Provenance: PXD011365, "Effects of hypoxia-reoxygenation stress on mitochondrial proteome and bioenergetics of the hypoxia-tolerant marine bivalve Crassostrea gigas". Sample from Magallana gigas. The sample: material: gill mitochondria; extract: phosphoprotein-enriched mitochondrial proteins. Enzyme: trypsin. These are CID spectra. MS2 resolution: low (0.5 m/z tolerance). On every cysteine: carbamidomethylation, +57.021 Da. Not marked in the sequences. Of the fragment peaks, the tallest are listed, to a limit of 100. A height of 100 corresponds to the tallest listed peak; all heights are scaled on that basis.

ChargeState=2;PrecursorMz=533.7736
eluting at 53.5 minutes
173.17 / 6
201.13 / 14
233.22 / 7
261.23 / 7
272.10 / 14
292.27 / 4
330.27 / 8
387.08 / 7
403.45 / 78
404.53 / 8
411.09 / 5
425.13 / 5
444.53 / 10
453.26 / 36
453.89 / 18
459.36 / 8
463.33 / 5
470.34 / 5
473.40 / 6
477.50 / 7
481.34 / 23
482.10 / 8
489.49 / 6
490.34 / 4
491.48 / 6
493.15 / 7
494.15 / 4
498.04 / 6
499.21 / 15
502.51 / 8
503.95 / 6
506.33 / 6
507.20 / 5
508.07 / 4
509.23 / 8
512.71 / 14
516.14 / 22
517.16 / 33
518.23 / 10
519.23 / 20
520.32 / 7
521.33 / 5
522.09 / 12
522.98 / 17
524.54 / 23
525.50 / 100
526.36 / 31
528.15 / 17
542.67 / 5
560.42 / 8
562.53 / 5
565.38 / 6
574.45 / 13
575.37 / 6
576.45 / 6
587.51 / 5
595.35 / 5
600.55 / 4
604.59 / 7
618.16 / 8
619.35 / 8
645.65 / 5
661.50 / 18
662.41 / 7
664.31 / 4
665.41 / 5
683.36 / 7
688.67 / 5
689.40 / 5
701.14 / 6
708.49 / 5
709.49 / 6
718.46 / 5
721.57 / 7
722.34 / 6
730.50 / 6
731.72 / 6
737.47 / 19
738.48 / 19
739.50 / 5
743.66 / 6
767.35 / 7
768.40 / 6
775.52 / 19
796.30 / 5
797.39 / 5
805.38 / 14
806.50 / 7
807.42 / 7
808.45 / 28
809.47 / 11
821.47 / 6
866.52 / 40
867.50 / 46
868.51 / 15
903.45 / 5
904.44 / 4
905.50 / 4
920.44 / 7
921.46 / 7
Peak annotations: y4 at 473.40; y5 +T at 574.45; y6 +Y at 737.47; y7 +E at 866.52; b2 +AE at 201.13; b3 +E at 330.27; b4 +Y at 493.15; b7 +TNL at 821.47; b8 +V at 920.44; b8-NH3 at 903.45; a2 at 173.17; y5 M+1 at 575.37
Putative peptide: AEEYTNLVK, 0.99
Modified residues: none | Calculated mass: 1065.5342 Da | Intensity explained: 12% | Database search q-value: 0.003